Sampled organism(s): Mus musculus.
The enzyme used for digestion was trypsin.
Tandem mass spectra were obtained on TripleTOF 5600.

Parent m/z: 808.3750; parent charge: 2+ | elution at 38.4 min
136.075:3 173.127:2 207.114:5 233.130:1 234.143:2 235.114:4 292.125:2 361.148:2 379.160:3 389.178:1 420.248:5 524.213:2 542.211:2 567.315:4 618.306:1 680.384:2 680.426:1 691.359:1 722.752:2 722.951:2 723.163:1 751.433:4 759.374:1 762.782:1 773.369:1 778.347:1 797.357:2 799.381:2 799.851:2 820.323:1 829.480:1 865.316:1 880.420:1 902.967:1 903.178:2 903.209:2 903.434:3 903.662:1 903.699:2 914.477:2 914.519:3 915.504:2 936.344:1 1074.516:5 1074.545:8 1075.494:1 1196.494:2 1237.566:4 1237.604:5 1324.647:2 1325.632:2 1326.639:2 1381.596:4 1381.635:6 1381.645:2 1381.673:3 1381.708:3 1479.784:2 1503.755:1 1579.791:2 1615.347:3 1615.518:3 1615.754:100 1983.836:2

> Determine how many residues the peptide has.
A total of 14 residues.

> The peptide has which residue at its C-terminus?
K (lysine).

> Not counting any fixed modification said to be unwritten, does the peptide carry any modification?
Modified: yes (carbamidomethylation on C6).

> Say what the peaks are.
234.143 y2, 420.248 y4, 567.315 y5, 751.433 y7, 1074.516 y9, 1237.604 y10, 1324.647 y11, 1381.645 y12, 292.125 b3, 379.160 b4, 865.316 b7, 936.344 b8, 1196.494 b10, 361.148 b4-H2O, 524.213 b5-H2O, 207.114 a2, 799.381 parent-H2O++, 799.851 parent-NH3++, 136.075 imm. Y

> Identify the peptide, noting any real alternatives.
1. AYGSYC(cam)YALFSVSK | firm, 99%

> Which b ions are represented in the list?
b3, b4, b7, b8 and b10.

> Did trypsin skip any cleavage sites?
Missed sites: 0.

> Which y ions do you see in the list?
y2, y4, y5, y7, y9, y10, y11 and y12.